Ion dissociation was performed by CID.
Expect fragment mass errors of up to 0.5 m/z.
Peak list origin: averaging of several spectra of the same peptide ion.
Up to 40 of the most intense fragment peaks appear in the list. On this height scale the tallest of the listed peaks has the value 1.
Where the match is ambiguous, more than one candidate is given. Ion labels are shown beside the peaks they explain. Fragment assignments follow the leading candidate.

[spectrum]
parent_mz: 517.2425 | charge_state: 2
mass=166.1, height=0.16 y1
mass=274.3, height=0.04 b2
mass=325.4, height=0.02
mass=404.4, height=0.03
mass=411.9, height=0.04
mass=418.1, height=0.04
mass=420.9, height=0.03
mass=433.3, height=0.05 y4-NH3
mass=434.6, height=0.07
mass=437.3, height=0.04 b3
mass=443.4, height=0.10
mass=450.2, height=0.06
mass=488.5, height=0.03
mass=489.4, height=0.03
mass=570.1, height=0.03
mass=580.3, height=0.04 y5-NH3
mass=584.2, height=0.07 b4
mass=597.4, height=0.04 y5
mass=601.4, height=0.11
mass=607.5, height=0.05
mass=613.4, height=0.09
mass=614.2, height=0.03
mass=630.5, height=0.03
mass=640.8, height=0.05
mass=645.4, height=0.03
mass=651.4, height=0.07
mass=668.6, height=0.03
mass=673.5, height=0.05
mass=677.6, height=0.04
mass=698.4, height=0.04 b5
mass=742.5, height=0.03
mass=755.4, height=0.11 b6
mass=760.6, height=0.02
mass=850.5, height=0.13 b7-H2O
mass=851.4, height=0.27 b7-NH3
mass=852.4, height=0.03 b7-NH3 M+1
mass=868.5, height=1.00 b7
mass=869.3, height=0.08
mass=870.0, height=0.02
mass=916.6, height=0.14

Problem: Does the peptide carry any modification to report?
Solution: No, there is none to report.

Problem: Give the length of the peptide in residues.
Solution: Number of residues: 8.

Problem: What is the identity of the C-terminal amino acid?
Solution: Phenylalanine, i.e. F.

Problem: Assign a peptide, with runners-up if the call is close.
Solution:
#1 SWYFNGIF, probability 99%